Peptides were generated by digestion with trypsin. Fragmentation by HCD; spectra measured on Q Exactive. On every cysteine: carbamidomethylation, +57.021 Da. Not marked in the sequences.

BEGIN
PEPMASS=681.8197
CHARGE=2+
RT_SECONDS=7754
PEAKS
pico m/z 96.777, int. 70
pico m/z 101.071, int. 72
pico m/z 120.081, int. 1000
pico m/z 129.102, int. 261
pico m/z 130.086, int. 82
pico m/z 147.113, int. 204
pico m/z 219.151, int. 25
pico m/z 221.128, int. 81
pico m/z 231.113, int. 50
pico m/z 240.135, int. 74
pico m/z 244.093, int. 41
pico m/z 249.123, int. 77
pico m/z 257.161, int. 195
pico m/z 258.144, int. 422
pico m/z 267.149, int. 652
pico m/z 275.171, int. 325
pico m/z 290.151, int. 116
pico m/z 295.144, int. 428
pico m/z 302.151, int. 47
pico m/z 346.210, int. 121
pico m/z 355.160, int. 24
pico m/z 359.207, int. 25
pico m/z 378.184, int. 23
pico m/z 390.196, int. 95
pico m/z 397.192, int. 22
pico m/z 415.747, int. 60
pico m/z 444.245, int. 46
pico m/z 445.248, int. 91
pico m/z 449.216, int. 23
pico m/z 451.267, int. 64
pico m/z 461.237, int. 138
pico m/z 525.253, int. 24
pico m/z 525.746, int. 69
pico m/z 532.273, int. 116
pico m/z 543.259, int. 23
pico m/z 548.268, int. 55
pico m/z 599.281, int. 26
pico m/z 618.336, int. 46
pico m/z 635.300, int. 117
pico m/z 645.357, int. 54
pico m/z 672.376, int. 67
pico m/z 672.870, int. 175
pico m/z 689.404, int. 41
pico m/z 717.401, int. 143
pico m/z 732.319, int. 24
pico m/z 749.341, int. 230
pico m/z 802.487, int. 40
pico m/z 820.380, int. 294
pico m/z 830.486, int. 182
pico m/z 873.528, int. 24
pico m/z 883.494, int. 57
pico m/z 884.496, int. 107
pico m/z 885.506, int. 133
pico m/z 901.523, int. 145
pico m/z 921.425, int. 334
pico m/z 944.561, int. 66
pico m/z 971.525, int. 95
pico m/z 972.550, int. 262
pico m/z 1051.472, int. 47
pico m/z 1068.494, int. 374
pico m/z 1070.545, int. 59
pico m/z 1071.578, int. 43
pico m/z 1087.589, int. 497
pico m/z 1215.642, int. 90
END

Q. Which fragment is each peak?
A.
147.113	y1
275.171	y3
346.210	y4
461.237	y5
548.268	y6
635.300	y7
749.341	y8
820.380	y9
921.425	y10
1068.494	y11
295.144	b2
543.259	b4
129.102	y1-H2O
130.086	y1-NH3
257.161	y3-H2O
258.144	y3-NH3
732.319	y8-NH3
1051.472	y11-NH3
525.746	y11-H2O 2+
599.281	y12-H2O 2+
525.253	b4-H2O
267.149	a2
221.128	internal FT-CO
231.113	internal FT-H2O
244.093	internal DAG
249.123	internal FT
120.081	immonium F

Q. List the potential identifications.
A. FFFTANSSDAGAK
Confidence: 99%
Alternatives: n/a

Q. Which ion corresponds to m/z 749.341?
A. m/z 749.341 is labelled y8, which refers to the last 8 residues (NSSDAGAK), charge 1+.

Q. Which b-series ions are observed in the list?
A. b2 and b4.

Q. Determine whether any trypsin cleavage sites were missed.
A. None present.